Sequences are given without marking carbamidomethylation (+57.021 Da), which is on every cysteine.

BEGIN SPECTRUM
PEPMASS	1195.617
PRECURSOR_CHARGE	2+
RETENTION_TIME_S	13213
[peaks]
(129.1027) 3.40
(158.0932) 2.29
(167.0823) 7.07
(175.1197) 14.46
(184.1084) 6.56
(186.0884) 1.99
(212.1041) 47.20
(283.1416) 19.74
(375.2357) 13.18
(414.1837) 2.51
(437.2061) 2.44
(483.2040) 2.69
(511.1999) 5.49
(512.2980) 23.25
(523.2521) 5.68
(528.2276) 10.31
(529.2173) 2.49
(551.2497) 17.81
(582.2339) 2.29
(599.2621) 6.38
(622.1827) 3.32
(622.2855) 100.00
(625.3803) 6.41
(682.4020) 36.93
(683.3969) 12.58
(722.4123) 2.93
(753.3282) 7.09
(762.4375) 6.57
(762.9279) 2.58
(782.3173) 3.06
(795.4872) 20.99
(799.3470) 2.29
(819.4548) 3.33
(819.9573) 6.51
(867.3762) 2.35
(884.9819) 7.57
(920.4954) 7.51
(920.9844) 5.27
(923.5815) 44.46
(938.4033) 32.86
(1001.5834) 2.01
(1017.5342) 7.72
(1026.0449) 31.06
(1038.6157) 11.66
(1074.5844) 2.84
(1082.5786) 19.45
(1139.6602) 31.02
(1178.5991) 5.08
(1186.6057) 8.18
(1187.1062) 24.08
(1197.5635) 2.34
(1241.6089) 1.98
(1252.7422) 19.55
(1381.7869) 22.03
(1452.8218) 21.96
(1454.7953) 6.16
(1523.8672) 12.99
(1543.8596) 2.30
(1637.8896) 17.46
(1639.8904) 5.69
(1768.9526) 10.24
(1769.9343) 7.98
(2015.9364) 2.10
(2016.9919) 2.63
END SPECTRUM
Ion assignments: b6 = 622.2855 | PN internal = 212.1041 | y8 = 923.5815 | y6 = 682.4020 | b9 = 938.4033 | y19++ = 1026.0449 | y10 = 1139.6602 | prec-NH3++ = 1187.1062 | y4 = 512.2980 | y12 = 1381.7869 | y13 = 1452.8218 | y7 = 795.4872 | PNA internal = 283.1416 | y11 = 1252.7422 | y20++ = 1082.5786 | b5 = 551.2497 | y15 = 1637.8896 | y1 = 175.1197 | y3 = 375.2357 | y14 = 1523.8672 | y9 = 1038.6157 | PNAMN internal = 528.2276 | y16 = 1768.9526 | prec-H2O++ = 1186.6057 | y19-NH3++ = 1017.5342 | y16++ = 884.9819 | y17++ = 920.4954 | b7 = 753.3282 | y14++ = 762.4375 | PN-CO internal = 184.1084 | y15++ isotope = 819.9573 | y5 = 625.3803 | PNAMNA internal = 599.2621 | a5 = 523.2521 | y15++ = 819.4548 | PNAM internal = 414.1837 | b4 = 437.2061 | b8 = 867.3762 | y1-NH3 = 158.0932 | NA internal = 186.0884
Proposed sequence: [Gln->pyro-Glu]-QDLPNAMNAAEITDKLGLHSLR [0.99]
Formula: C102H168N30O34S
Calculated monoisotopic mass: 2389.2060 Da
Share of listed intensity explained: 88%
Bonds covered: 19 of 21
Neutral mass: 2389.219 Da
Stretches of unproven order: Q1-D2, S20-L21

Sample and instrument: Sample organism: Homo sapiens. Sample conditions: material: cell line; strain: OVCA433. The protease used was trypsin. Precursors were fragmented using HCD.